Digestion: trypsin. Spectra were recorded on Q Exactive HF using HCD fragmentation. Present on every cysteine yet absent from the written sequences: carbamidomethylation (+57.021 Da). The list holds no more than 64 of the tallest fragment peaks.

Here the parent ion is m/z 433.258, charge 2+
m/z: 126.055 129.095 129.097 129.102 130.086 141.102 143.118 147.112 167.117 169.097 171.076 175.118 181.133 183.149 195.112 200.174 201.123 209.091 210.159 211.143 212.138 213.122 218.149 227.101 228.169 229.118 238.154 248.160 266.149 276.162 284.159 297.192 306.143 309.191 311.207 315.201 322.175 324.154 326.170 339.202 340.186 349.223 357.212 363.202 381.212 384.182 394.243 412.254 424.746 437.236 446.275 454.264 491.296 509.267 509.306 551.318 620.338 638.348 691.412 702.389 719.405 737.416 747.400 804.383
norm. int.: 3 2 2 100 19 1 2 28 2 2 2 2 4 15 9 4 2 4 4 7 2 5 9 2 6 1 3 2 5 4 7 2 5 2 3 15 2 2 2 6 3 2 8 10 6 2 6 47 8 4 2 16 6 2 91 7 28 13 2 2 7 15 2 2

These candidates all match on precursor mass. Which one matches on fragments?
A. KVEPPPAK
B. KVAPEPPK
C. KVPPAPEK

Best fit: A

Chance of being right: 99%
Fragment assignments:
m/z 129.102: y1-H2O
m/z 130.086: y1-NH3
m/z 141.102: int(PA-CO)
m/z 147.112: y1
m/z 167.117: int(PP-CO)
m/z 169.097: int(PA)
m/z 195.112: int(PP)
m/z 200.174: a2
m/z 201.123: y2-NH3
m/z 209.091: int(EP-H2O)
m/z 210.159: b2-H2O
m/z 211.143: b2-NH3
m/z 218.149: y2
m/z 227.101: int(EP)
m/z 228.169: b2
m/z 229.118: int(VE)
m/z 266.149: int(PPA)
m/z 276.162: b5++
m/z 297.192: y3-H2O
m/z 306.143: int(EPP-H2O)
m/z 315.201: y3
m/z 324.154: int(EPP)
m/z 326.170: int(VEP)
m/z 339.202: b3-H2O
m/z 340.186: b3-NH3
m/z 357.212: b3
m/z 363.202: int(PPPA)
m/z 394.243: y4-H2O
m/z 412.254: y4
m/z 424.746: p-NH3++
m/z 437.236: b4-NH3
m/z 454.264: b4
m/z 509.306: y5
m/z 551.318: b5
m/z 620.338: y6-H2O
m/z 638.348: y6
m/z 691.412: a7
m/z 719.405: b7
m/z 737.416: y7